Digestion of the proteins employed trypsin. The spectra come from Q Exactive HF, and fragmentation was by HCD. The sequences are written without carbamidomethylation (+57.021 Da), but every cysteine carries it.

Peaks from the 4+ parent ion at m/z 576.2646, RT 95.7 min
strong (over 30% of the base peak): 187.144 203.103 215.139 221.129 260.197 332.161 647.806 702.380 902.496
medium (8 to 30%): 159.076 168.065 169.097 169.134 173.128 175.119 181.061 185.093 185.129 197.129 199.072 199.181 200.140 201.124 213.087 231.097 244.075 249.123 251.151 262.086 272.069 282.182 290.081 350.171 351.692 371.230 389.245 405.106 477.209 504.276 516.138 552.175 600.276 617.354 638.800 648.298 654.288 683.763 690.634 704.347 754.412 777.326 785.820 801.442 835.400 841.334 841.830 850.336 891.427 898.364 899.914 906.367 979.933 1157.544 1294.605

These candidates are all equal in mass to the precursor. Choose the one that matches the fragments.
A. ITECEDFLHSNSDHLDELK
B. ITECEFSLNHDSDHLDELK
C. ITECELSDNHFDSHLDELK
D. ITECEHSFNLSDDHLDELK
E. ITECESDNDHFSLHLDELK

A (ITECEDFLHSNSDHLDELK).

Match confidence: 99%
Peak annotations:
187.14 a2
197.13 b2-H2O
215.14 b2
260.20 y2
371.23 y3-H2O
389.25 y3
405.11 internal CED
552.18 internal CEDF
600.28 y15^3+
617.35 y5
638.80 y11-H2O^2+
647.81 y11^2+
704.35 y12^2+
754.41 y6
835.40 y14^2+
899.91 y15^2+
979.93 y16^2+
1157.54 y10
1294.61 y11
Probably co-isolated: TFTVPTDTLR [z=2] - y1 175.12, b2 249.12, b3 350.17, y4 504.28, y6 702.38, y8 902.50